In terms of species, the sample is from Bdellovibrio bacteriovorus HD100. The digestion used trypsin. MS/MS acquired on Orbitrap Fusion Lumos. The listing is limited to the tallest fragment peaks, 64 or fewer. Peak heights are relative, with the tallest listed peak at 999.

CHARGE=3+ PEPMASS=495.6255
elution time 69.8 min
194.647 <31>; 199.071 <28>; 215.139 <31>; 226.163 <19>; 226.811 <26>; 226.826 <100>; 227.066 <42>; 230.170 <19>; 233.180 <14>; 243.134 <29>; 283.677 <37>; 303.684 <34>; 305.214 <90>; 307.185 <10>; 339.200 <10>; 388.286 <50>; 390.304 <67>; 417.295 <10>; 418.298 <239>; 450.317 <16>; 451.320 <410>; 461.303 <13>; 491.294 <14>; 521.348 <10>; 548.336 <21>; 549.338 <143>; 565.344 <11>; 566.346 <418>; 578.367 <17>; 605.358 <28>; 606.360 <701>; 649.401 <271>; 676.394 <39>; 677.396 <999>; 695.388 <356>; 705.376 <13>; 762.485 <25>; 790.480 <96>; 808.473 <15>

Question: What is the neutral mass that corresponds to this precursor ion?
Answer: Computed: 1483.855 Da. Method: (m/z − 1.00728) × 3.

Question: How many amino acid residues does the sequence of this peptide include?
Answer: It has 8 residues.

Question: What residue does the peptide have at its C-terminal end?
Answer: Residue: lysine (K).

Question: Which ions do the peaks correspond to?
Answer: 451.320 y1 +K(tmtpro), 226.163 y1 2+, 566.346 y2 +D, 283.677 y2 2+, 695.388 y3 +E, 808.473 y4 +I, 418.298 b1 +(tmtpro)-L, 549.338 b2 +M, 606.360 b3 +G, 677.396 b4 +A, 790.480 b5 +I, 548.336 y2-H2O, 390.304 a1, 521.348 a2, 578.367 a3, 649.401 a4, 762.485 a5, 215.139 int. IE-CO, 243.134 int. IE, 305.214 whole tag

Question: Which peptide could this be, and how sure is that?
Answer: (tmtpro)-LMGAIEDK(tmtpro) (0.99)

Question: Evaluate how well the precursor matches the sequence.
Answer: The error is -1.3 ppm, given a calculated m/z of 495.6261.

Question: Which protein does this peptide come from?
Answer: Signal recognition particle receptor FtsY (ftsY, Q6MNR5), residues 147 to 154.

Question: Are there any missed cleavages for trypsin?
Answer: Missed cleavages: none.